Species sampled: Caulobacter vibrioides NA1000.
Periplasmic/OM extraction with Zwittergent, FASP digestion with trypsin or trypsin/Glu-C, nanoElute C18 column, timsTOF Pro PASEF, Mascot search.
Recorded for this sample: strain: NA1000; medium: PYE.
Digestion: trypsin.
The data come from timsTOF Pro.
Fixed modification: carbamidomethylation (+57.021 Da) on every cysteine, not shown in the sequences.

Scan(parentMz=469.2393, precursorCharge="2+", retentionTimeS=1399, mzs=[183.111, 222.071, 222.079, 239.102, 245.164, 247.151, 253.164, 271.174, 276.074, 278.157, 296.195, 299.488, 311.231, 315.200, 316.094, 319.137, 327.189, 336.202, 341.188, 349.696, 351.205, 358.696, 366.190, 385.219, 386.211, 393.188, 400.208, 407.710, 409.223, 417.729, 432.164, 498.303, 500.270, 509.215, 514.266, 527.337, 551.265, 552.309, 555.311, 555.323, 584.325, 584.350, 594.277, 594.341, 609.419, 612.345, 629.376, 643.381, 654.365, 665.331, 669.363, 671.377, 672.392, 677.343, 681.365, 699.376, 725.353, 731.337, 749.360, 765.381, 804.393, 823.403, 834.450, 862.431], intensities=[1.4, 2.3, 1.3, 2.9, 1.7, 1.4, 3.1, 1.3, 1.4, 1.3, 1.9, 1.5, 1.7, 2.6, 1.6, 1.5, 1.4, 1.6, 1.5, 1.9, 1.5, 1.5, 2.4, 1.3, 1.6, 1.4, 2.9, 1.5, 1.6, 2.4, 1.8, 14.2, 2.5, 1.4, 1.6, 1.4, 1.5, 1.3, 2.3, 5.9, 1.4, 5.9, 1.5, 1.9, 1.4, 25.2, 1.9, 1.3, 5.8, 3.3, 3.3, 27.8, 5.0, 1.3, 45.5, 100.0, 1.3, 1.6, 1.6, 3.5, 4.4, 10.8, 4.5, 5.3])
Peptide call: IRLDGGSYG (50%) or IRIDGGSYG (50%)
I/L variants: identical fragment masses.
Fragment assignments for the leading candidate: 239.102 -> y2, 253.164 -> b2-17, 341.188 -> b7-18^2, 385.219 -> int. RLD, 498.303 -> b4, 555.323 -> b5, 584.350 -> a6, 612.345 -> b6, 671.377 -> a7, 681.365 -> b7-18, 699.376 -> b7, 834.450 -> a8, 862.431 -> b8